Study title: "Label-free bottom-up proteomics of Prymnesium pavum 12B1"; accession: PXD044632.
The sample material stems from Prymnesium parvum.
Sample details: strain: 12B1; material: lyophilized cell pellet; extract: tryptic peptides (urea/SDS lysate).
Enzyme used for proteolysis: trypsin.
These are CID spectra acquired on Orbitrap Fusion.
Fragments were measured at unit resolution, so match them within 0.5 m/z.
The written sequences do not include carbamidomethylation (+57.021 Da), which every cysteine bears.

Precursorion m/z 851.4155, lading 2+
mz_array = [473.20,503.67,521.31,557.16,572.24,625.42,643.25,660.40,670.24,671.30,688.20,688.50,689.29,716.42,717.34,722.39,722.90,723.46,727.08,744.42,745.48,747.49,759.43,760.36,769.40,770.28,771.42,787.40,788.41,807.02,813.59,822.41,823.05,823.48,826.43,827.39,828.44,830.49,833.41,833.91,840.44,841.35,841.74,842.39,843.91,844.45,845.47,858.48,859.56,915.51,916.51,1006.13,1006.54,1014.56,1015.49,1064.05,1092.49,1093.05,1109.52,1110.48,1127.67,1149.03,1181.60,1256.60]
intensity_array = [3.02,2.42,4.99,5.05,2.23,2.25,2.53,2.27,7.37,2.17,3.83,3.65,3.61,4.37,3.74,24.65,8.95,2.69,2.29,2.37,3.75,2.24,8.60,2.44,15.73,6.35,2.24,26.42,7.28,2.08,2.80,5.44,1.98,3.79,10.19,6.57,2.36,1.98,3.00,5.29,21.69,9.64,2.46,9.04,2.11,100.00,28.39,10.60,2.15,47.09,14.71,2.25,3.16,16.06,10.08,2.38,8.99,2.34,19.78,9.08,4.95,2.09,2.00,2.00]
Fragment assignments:
| m/z | ion |
|---|---|
| 521.31 | y4 |
| 747.49 | y6 |
| 844.45 | y7 |
| 915.51 | y8 |
| 1014.56 | y9 |
| 1127.67 | y10 |
| 1256.60 | y11 |
| 787.40 | b7 |
| 858.48 | b8 |
| 1181.60 | b11 |
| 826.43 | y7-H2O |
| 557.16 | b5-H2O |
| 670.24 | b6-H2O |
| 769.40 | b7-H2O |
| 840.44 | b8-H2O |
| 660.40 | a6 |
| 759.43 | a7 |
| 830.49 | a8 |
| 770.28 | b7-H2O 13C |
| 788.41 | b7 13C |
| 841.35 | b8-H2O 13C |
| 845.47 | y7 13C |
| 859.56 | b8 13C |
| 916.51 | y8 13C |
| 1015.49 | y9 13C |
Interpretation: SQTEEIVAPPESTWK
Posterior probability: 99%
Modifications: none
Calculated monoisotopic mass: 1700.8257 Da
Precursor error: -5.5 ppm
Intensity explained: 67%
Bonds covered: 7 of 14
Taxon: Prymnesium parvum
Measured neutral mass: 1700.816 Da
Order not shown by the fragments: S1-E4, P10-E11, S12-K15